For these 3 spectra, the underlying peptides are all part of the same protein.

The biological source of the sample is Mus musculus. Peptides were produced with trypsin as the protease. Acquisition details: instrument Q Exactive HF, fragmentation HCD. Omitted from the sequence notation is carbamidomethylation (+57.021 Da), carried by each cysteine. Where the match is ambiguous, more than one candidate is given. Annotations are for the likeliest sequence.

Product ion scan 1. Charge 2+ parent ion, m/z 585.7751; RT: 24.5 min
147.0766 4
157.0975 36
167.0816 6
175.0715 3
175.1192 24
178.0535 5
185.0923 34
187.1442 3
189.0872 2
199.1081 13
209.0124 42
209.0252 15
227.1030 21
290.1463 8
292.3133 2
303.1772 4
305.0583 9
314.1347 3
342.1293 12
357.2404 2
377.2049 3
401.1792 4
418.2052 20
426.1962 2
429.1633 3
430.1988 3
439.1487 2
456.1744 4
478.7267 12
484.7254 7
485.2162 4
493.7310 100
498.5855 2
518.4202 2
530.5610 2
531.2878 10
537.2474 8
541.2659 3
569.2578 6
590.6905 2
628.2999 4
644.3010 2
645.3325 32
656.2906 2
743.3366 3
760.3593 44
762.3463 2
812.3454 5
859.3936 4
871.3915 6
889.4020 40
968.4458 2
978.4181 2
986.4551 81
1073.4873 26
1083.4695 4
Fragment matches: 175.1192 y1, 290.1463 y2, 418.2052 y3, 531.2878 y4, 645.3325 y5, 760.3593 y6, 889.4020 y7, 986.4551 y8, 493.7310 y8²⁺, 1073.4873 y9, 537.2474 y9²⁺, 185.0923 b2, 401.1792 y3-NH3, 628.2999 y5-NH3, 743.3366 y6-NH3, 871.3915 y7-H2O, 968.4458 y8-H2O, 484.7254 y8-H2O²⁺, 485.2162 y8-NH3²⁺, 167.0816 b2-H2O, 978.4181 b9-H2O, 157.0975 a2, 199.1081 int(PE-CO), 227.1030 int(PE), 314.1347 int(SPE), 342.1293 int(PED), 429.1633 int(SPED), 456.1744 int(PEDN), 569.2578 int(PEDNI)
Shortlist:
1. PSPEDNIQDR - 99%

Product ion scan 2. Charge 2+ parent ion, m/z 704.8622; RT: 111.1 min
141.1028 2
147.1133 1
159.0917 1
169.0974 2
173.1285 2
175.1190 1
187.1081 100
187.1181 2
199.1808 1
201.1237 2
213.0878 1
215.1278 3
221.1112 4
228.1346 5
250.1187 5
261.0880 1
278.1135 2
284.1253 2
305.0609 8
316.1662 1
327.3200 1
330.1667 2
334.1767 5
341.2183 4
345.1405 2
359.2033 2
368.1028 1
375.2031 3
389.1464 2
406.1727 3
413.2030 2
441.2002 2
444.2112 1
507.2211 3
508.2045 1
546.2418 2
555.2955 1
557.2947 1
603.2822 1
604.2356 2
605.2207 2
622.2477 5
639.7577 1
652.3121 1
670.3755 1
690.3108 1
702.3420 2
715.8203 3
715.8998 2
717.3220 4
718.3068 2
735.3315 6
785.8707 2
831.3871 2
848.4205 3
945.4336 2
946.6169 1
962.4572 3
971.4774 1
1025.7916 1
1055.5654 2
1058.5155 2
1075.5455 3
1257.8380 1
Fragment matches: 187.1081 y2, 334.1767 y3, 278.1135 b2, 406.1727 b3, 507.2211 b4, 622.2477 b5, 735.3315 b6, 848.4205 b7, 962.4572 b8, 1075.5455 b9, 169.0974 y2-H2O, 316.1662 y3-H2O, 261.0880 b2-NH3, 389.1464 b3-NH3, 604.2356 b5-H2O, 605.2207 b5-NH3, 717.3220 b6-H2O, 718.3068 b6-NH3, 831.3871 b7-NH3, 945.4336 b8-NH3, 1058.5155 b9-NH3, 250.1187 a2, 228.1346 int(IN), 330.1667 int(TDI), 341.2183 int(IIN), 345.1405 int(QTD), 375.2031 int(NLF), 508.2045 int(YQTD)
Shortlist:
1. NYQTDIINLFPA - 99%

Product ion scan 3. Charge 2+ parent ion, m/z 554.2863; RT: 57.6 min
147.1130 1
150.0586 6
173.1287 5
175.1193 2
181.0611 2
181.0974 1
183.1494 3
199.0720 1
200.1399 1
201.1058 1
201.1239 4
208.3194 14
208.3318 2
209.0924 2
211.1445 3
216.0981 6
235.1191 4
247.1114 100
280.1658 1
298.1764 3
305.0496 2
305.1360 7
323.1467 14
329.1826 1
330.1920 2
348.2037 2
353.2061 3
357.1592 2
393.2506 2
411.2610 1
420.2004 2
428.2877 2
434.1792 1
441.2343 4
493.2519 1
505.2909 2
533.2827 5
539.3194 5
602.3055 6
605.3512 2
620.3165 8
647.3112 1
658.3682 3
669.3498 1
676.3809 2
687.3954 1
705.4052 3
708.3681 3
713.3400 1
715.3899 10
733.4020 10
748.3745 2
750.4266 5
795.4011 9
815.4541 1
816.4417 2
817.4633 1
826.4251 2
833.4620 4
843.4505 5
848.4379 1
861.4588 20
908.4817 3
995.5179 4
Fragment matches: 150.0586 y1, 247.1114 y2, 323.1467 b3, 420.2004 b4, 533.2827 b5, 620.3165 b6, 733.4020 b7, 861.4588 b8, 357.1592 y3-H2O, 305.1360 b3-H2O, 602.3055 b6-H2O, 715.3899 b7-H2O, 843.4505 b8-H2O, 505.2909 a5, 705.4052 a7, 833.4620 a8, 173.1287 int(LS-CO), 183.1494 int(PL-CO), 201.1239 int(LS), 211.1445 int(PL), 235.1191 int(HP), 280.1658 int(PLS-H2O), 298.1764 int(PLS), 329.1826 int(SIQ), 348.2037 int(HPL), 411.2610 int(PLSI), 539.3194 int(PLSIQ)
Shortlist:
1. GQHPLSIQPM - 99%

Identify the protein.
Ceruloplasmin (Cp, Q61147).

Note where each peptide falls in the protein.
NYQTDIINLFPA (307-318), PSPEDNIQDR (359-368), GQHPLSIQPM (468-477).

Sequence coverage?
3% of the sequence (32 out of 1061 residues).